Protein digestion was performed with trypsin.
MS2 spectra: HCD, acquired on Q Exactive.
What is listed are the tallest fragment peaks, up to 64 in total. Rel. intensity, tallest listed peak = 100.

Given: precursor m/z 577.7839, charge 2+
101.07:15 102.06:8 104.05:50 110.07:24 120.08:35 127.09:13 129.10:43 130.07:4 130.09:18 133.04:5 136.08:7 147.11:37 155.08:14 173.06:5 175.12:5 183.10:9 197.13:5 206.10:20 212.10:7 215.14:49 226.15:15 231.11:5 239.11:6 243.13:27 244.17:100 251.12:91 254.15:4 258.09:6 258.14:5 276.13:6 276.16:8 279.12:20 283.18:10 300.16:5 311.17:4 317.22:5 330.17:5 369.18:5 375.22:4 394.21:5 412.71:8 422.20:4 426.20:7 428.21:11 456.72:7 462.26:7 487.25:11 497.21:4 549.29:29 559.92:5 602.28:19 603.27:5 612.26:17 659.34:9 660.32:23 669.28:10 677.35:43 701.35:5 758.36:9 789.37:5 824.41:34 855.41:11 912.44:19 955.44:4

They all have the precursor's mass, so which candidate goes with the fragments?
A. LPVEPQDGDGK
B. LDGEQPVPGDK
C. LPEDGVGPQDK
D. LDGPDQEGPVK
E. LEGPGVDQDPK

Option E.

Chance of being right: 0.90
Matched peaks:
147.11	y1
244.17	y2
487.25	y4
602.28	y5
701.35	y6
758.36	y7
855.41	y8
428.21	y8++
912.44	y9
456.72	y9++
243.13	b2
300.16	b3
129.10	y1-H2O
130.09	y1-NH3
226.15	y2-H2O
215.14	a2
212.10	internal GPG
254.15	internal PGV
311.17	internal GPGV
369.18	internal PGVD
612.26	internal PGVDQD
101.07	imm Q
102.06	imm E